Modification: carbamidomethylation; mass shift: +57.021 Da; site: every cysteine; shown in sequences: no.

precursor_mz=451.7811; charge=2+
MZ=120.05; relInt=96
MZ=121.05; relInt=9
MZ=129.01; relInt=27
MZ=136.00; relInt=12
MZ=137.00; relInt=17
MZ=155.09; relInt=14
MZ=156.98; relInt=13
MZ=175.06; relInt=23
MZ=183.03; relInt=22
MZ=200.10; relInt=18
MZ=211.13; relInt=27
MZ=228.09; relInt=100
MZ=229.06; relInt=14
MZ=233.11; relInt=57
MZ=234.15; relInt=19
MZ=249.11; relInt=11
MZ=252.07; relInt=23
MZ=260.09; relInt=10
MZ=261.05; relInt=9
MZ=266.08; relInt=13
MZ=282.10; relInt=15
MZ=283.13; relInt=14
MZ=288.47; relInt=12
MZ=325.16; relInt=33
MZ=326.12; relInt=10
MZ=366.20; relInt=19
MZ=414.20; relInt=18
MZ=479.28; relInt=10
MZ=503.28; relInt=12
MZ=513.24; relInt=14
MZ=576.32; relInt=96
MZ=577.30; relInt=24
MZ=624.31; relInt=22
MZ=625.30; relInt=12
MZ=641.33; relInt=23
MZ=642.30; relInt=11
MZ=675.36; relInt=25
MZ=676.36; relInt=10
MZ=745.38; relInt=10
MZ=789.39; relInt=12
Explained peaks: y1 +K[Label:13C(6)15N(2)] (155.09) | y2 +P (252.07) | y3 +N (366.20) | y4 +L (479.28) | y5 +P (576.32) | y6 +V (675.36) | y7 +N (789.39) | b2 +LN (228.09) | y1-H2O (137.00) | b2-NH3 (211.13) | a2 (200.10) | y5 isotope (577.30) | y6 isotope (676.36)
Top hit: LNVPLNPK[Label:13C(6)15N(2)]
Certainty: high
Next best: -
Matched intensity: 42% | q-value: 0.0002

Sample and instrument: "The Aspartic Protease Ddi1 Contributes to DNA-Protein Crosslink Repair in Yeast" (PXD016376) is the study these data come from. Sample source (organism): Saccharomyces cerevisiae. Conditions of this sample: material: chromatin fraction. Protease for the digest: trypsin. The peptide ions were fragmented by HCD; the mass spectrometer was Orbitrap Fusion. MS2 resolution: low (0.5 m/z tolerance).